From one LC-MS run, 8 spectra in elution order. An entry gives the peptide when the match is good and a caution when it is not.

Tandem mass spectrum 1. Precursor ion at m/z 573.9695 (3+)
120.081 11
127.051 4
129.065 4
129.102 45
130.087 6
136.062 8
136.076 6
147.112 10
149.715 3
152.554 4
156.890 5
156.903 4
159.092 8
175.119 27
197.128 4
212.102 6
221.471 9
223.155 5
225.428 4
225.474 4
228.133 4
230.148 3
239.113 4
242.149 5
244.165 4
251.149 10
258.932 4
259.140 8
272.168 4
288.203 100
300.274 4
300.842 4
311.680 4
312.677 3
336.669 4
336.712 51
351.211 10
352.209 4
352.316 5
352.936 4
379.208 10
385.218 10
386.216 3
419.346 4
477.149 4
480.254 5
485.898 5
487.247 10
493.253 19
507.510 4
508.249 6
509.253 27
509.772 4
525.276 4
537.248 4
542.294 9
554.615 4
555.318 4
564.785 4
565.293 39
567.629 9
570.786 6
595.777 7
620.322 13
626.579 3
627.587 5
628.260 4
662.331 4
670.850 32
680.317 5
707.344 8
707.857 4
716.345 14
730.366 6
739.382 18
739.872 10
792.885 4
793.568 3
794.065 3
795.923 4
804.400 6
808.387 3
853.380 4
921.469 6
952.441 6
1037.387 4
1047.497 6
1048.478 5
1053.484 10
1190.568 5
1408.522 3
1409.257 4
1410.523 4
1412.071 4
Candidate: GALHTVSHEDIRDIR selected as M+1
Confidence in the match: 0.99
Share of listed intensity explained: 47%
Backbone bonds with an ion: 8 of 14
Species: Homo sapiens
Precursor neutral mass: 1718.887 Da (M+1 peak)
Explained peaks: 129.07 = b2, 175.12 = y1, 223.16 = int. LH-CO, 239.11 = int. HT, 242.15 = b3, 251.15 = int. LH, 288.20 = y2, 336.71 = y5²⁺, 351.21 = a4, 379.21 = b4, 385.22 = y3-H2O, 480.25 = b5, 493.25 = y12³⁺, 542.29 = y4-NH3, 567.63 = precursor-H2O³⁺, 570.79 = y9²⁺, 620.32 = y10²⁺, 662.33 = y11-NH3²⁺, 670.85 = y11²⁺, 707.34 = b13-H2O²⁺, 716.35 = b13²⁺, 730.37 = y12-H2O²⁺, 739.38 = y12²⁺, 795.92 = y13²⁺, 1047.50 = b10

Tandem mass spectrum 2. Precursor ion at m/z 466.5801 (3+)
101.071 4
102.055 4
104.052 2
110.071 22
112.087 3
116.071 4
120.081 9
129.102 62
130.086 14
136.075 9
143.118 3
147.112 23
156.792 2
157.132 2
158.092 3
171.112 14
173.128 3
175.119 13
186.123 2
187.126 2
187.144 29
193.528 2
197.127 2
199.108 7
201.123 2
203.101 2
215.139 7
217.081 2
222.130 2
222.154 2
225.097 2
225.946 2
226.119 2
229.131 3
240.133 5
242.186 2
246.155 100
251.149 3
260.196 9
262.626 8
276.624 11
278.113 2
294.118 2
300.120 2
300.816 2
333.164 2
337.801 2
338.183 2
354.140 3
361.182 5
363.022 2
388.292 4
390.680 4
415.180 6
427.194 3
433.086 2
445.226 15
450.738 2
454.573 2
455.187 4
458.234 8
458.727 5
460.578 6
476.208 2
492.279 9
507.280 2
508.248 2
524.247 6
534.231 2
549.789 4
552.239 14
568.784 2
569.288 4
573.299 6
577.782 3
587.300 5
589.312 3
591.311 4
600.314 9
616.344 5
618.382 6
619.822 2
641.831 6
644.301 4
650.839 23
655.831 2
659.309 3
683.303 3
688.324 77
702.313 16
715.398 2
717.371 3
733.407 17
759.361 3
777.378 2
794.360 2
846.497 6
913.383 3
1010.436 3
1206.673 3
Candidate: PTTDHIDTEKLK
Confidence in the match: 0.99
Share of listed intensity explained: 41%
Backbone bonds with an ion: 10 of 11
Species: Homo sapiens
Precursor neutral mass: 1396.718 Da
Explained peaks: 102.06 = E immonium, 110.07 = H immonium, 129.10 = y1-H2O, 130.09 = y1-NH3, 147.11 = y1, 171.11 = a2, 199.11 = b2, 242.19 = y2-H2O, 260.20 = y2, 276.62 = b5²⁺, 333.16 = b6²⁺, 354.14 = int. TDH, 388.29 = y3, 390.68 = b7²⁺, 415.18 = b4, 455.19 = int. TTDH, 460.58 = precursor-H2O³⁺, 492.28 = y8²⁺, 524.25 = a5, 534.23 = b5-H2O, 549.79 = y9²⁺, 552.24 = b5, 591.31 = y10-H2O²⁺, 600.31 = y10²⁺, 618.38 = y5, 641.83 = y11-H2O²⁺, 650.84 = y11²⁺, 715.40 = y6-H2O, 733.41 = y6, 846.50 = y7, 1010.44 = b9

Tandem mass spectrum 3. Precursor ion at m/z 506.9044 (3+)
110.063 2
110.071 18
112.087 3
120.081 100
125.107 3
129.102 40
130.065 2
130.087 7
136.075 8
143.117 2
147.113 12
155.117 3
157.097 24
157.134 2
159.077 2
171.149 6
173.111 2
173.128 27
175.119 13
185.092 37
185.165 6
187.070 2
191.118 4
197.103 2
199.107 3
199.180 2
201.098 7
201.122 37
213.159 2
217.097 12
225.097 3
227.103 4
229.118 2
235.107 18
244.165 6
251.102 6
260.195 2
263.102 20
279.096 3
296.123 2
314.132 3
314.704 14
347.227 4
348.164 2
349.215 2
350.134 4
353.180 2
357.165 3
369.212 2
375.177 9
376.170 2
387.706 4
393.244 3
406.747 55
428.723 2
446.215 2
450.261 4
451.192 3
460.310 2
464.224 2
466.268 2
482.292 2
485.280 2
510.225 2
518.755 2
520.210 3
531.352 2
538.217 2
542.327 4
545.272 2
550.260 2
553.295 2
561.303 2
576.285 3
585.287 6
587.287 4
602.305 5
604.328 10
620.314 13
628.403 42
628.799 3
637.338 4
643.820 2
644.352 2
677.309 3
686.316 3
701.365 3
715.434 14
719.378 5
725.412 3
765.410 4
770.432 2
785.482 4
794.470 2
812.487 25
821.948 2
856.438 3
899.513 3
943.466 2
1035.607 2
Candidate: FDSPESHVGVAW[Dioxidation]R
Confidence in the match: 0.75
Precursor neutral mass: 1517.691 Da
Explained peaks: 110.07 = H immonium, 112.09 = R-NH3 immonium, 120.08 = F immonium, 175.12 = y1, 235.11 = a2, 263.10 = b2, 296.12 = int. SPE-H2O, 314.13 = int. SPE, 350.13 = b3, 375.18 = y2-H2O, 428.72 = y7²⁺, 446.22 = y3-H2O, 451.19 = int. PESH, 464.22 = y3, 550.26 = int. PESHV, 576.29 = y10-H2O²⁺, 585.29 = y10²⁺, 620.31 = y5, 628.80 = y11²⁺, 677.31 = y12-H2O²⁺, 686.32 = y12²⁺, 719.38 = y6, 856.44 = y7, 943.47 = y8

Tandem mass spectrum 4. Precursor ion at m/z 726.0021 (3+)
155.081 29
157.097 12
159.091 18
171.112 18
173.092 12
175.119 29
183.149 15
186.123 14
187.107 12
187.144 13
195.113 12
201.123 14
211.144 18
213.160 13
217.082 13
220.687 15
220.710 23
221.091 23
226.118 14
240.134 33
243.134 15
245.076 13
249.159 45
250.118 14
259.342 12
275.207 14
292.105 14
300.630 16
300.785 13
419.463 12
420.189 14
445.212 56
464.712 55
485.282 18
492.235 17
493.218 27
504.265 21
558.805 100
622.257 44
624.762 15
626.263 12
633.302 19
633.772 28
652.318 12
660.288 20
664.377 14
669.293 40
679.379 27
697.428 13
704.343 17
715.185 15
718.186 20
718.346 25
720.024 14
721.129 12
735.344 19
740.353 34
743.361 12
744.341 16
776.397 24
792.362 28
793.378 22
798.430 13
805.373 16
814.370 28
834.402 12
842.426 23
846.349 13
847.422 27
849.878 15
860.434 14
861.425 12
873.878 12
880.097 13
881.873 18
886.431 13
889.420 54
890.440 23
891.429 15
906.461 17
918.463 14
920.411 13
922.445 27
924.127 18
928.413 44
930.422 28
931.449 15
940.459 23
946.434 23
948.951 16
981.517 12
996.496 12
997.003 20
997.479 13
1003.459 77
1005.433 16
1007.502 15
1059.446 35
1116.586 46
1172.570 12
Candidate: TAIHTAAM[Oxidation]DMLGGPGIESQCR selected as M+1
Confidence in the match: 0.98
Share of listed intensity explained: 25%
Backbone bonds with an ion: 11 of 20
Species: Homo sapiens
Precursor neutral mass: 2174.984 Da (M+1 peak)
Explained peaks: 155.08 = b2-H2O, 173.09 = b2, 175.12 = y1, 445.21 = y8²⁺, 464.71 = b9²⁺, 493.22 = y4, 622.26 = y5, 735.34 = y6, 792.36 = y7, 889.42 = y8, 928.41 = b9, 946.43 = y9, 1003.46 = y10, 1059.45 = b10

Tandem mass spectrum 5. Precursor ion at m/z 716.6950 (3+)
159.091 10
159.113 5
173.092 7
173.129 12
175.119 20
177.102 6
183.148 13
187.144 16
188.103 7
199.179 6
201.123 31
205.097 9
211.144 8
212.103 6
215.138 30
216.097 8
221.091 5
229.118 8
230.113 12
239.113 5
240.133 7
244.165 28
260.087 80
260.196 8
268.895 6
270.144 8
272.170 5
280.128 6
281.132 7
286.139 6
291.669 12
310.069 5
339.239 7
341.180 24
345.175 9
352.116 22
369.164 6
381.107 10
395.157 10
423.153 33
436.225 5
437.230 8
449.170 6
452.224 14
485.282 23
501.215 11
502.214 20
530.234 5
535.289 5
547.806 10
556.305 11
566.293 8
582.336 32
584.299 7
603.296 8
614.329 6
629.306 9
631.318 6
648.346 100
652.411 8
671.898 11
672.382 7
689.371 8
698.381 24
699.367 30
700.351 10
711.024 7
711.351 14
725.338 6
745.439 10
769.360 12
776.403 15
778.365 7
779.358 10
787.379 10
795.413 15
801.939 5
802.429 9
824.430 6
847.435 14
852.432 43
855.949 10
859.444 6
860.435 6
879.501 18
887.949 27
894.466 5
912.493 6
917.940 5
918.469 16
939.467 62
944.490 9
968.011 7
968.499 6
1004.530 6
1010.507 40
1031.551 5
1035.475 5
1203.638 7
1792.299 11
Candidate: SGDLGDMEPLKGTTPLM[Oxidation]QKI selected as M+1
Confidence in the match: 0.85
Share of listed intensity explained: 13%
Backbone bonds with an ion: 9 of 19
Species: Homo sapiens
Precursor neutral mass: 2147.063 Da (M+1 peak)
Explained peaks: 260.09 = b3, 260.20 = y2, 535.29 = y4, 671.90 = y12²⁺, 745.44 = y6, 801.94 = y14²⁺, 859.44 = y15²⁺, 887.95 = y16²⁺, 912.49 = y17-CH4SO²⁺, 944.49 = y17²⁺, 1004.53 = y9

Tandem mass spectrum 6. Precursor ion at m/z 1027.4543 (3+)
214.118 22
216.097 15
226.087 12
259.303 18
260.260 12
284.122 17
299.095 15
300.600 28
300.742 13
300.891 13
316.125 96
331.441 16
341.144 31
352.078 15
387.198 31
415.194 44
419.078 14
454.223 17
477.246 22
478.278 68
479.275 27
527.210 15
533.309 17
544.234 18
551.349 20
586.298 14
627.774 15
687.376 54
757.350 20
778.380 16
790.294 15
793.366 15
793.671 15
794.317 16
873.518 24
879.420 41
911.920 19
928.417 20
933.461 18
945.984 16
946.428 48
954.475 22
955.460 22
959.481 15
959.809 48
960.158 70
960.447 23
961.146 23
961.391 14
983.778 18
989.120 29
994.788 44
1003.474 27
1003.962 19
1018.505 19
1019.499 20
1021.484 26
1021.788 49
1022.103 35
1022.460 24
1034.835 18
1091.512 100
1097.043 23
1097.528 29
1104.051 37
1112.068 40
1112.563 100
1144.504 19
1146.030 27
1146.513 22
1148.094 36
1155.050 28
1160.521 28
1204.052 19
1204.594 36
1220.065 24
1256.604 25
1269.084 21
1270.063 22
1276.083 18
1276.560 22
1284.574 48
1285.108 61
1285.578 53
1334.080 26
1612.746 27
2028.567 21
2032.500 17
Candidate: SNNVEMDWVLKHTGPNS[Phospho]PDTANDGFVR
Confidence in the match: 0.85
Share of listed intensity explained: 32%
Backbone bonds with an ion: 10 of 26
Species: Homo sapiens
Precursor neutral mass: 3079.341 Da
Explained peaks: 299.10 = b3-NH3, 316.13 = b3, 387.20 = a4, 415.19 = b4, 478.28 = y4, 527.21 = b5-NH3, 544.23 = b5, 778.38 = y7, 790.29 = b7, 879.42 = y8, 911.92 = b16²⁺, 946.43 = b17-H3PO4²⁺, 954.48 = y18-H3PO4²⁺, 994.79 = precursor-H3PO4³⁺, 1003.47 = y18²⁺, 1021.79 = precursor-NH3³⁺, 1091.51 = y10, 1097.04 = y20-H3PO4²⁺, 1146.03 = y20²⁺, 1160.52 = y11-H3PO4, 1220.07 = y22-H3PO4²⁺, 1269.08 = y22²⁺

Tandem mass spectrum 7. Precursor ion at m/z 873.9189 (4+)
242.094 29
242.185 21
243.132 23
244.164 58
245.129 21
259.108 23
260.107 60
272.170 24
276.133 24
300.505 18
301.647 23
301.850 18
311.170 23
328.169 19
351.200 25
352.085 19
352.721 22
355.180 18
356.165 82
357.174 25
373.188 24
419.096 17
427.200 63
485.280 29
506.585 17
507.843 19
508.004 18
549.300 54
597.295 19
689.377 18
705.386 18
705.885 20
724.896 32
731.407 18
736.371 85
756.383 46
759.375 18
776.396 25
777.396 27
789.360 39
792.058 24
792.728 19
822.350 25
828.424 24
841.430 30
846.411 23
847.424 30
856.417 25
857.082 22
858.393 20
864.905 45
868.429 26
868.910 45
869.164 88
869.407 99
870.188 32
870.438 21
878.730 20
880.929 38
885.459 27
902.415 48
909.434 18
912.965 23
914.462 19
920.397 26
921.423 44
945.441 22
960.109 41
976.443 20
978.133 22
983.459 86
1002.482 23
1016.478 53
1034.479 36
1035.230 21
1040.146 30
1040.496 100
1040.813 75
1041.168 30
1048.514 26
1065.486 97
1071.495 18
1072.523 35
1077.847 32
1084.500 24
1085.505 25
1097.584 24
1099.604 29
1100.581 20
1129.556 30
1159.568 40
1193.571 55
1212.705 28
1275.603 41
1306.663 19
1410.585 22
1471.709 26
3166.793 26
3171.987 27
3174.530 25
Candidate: QMIAVADENQNHHLEPEEVLKYSEFFTGSK selected as M+2
Confidence in the match: 0.65
Other possibilities: QMIAVADENQN[Deamidated]HHLEPEEVLKYSEFFTGSK selected as M+1, 0.10; QMIAVADEN[Deamidated]QNHHLEPEEVLKYSEFFTGSK selected as M+1, 0.10
The extra dalton could be deamidation or an isotope peak.
Species: Homo sapiens
Precursor neutral mass: 3491.646 Da (M+2 peak)
Explained peaks (top candidate): 242.09 = b2-H2O, 260.11 = b2, 355.18 = b3-H2O, 356.17 = b3-NH3, 357.17 = int. AVAD, 373.19 = b3, 427.20 = b4-NH3, 597.30 = y10²⁺, 759.38 = y13-NH3²⁺, 858.39 = b8, 868.91 = precursor-H2O⁴⁺, 869.16 = precursor-NH3⁴⁺, 869.41 = precursor-NH3⁴⁺ M+1, 880.93 = y15²⁺, 902.42 = y8, 921.42 = y23³⁺, 945.44 = y16²⁺, 983.46 = y25³⁺, 1016.48 = y26³⁺, 1034.48 = b18-H2O²⁺, 1040.15 = y27³⁺, 1065.49 = y9, 1077.85 = y28³⁺, 1084.50 = b19-NH3²⁺, 1193.57 = y10, 1306.66 = y11

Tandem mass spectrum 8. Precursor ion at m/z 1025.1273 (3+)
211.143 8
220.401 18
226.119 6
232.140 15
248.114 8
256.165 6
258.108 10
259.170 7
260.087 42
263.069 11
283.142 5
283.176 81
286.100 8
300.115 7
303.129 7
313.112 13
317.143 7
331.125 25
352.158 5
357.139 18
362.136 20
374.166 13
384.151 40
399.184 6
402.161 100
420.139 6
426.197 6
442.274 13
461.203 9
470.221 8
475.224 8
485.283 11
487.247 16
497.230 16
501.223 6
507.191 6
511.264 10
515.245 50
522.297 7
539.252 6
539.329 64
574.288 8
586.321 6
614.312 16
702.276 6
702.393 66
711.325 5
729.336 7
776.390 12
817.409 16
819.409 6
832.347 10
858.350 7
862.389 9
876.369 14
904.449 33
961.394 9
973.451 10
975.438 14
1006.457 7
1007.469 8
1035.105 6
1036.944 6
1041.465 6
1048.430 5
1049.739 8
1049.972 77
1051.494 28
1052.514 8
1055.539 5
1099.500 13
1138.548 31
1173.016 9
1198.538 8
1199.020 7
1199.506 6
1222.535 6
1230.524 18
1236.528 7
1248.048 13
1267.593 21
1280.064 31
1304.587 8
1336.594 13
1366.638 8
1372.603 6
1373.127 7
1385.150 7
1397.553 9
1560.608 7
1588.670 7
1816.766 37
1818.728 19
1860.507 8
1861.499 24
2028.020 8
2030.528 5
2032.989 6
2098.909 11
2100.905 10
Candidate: SGDAAIVDM[Oxidation]VPGKPMC[Cysteinyl]VESFSDYPPLGR
Confidence in the match: 0.90
Share of listed intensity explained: 70%
Backbone bonds with an ion: 19 of 27
Precursor neutral mass: 3072.360 Da
Explained peaks: 211.14 = int. PL, 232.14 = y2, 256.17 = int. AAI, 258.11 = int. DAA, 260.09 = b3, 263.07 = int. DM[Oxidation], 283.18 = int. PGK, 303.13 = a4, 313.11 = b4-H2O, 331.13 = b4, 362.14 = int. VDM[Oxidation], 374.17 = a5, 384.15 = b5-H2O, 402.16 = b5, 442.27 = y4, 461.20 = int. VDM[Oxidation]V, 475.22 = int. IVDM[Oxidation], 487.25 = a6, 497.23 = b6-H2O, 511.26 = int. PGKPM, 515.25 = b6, 522.30 = y5-NH3, 539.33 = y5, 586.32 = a7, 614.31 = b7, 702.39 = y6, 711.33 = b8-H2O, 729.34 = b8, 817.41 = y7, 858.35 = b9-H2O, 876.37 = b9, 904.45 = y8, 975.44 = b10, 1041.47 = y18-NH3²⁺, 1049.97 = y18²⁺, 1099.50 = y19²⁺, 1138.55 = y10, 1173.02 = y20²⁺, 1198.54 = y21-CH4SO²⁺, 1230.52 = y21²⁺, 1267.59 = y11, 1280.06 = y22²⁺, 1336.59 = y23²⁺, 1366.64 = y12, 1588.67 = y13, 1816.77 = y15, 2098.91 = y18

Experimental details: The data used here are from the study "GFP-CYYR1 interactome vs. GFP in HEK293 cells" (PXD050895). Organism of origin: Homo sapiens. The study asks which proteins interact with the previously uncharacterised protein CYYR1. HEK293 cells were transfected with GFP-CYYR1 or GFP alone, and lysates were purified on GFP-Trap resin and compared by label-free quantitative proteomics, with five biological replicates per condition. Enzyme: trypsin. Instrument: Q Exactive HF-X (fragmentation by HCD).